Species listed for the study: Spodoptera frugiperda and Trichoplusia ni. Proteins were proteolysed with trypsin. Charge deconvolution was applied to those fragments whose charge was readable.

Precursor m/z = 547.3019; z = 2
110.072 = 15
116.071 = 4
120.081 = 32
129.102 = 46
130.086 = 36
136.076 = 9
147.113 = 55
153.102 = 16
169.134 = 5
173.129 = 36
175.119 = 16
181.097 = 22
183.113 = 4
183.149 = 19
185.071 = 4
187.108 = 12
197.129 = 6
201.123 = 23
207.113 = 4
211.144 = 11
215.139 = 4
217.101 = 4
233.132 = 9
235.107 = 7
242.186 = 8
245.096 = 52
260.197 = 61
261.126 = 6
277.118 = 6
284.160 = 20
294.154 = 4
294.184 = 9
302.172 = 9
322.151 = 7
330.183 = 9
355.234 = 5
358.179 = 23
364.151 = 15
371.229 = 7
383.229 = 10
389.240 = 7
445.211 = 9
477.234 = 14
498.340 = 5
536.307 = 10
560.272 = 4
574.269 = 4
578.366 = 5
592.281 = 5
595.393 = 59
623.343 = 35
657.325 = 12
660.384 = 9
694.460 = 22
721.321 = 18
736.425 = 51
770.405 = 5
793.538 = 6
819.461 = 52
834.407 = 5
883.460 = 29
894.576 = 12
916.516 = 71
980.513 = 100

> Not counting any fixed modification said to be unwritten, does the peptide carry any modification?
Yes, this peptide has oxidation on M3.

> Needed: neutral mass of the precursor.
1092.589 Da, found by subtracting 1.00728 from the m/z and multiplying the difference by 2.

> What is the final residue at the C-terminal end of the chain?
The residue is lysine (K).

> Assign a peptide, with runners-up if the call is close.
LPM[Oxidation]ISFELK
How sure: near certain, 99%

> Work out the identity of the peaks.
- imm. F, 120.081
- y1-H2O, 129.102
- y1-NH3, 130.086
- y1, 147.113
- internal IS-CO, 173.129
- internal IS-H2O, 183.113
- a2, 183.149
- internal IS, 201.123
- internal SF-CO, 207.113
- b2, 211.144
- internal PM[Oxidation]-CO, 217.101
- internal M[Oxidation]I-CO, 233.132
- internal SF, 235.107
- y2-H2O, 242.186
- internal PM[Oxidation], 245.096
- y2, 260.197
- internal M[Oxidation]I, 261.126
- internal FE, 277.118
- b3-CH4SO, 294.184
- a3, 330.183
- b3, 358.179
- internal SFE, 364.151
- y3-H2O, 371.229
- y3, 389.240
- internal PM[Oxidation]IS, 445.211
- internal ISFE, 477.234
- y4, 536.307
- internal PM[Oxidation]ISF, 592.281
- y5, 623.343
- internal PM[Oxidation]ISFE, 721.321
- y6, 736.425
- b7-CH4SO, 770.405
- y7-CH4SO, 819.461
- b7, 834.407
- y7, 883.460
- y8-CH4SO, 916.516
- y8, 980.513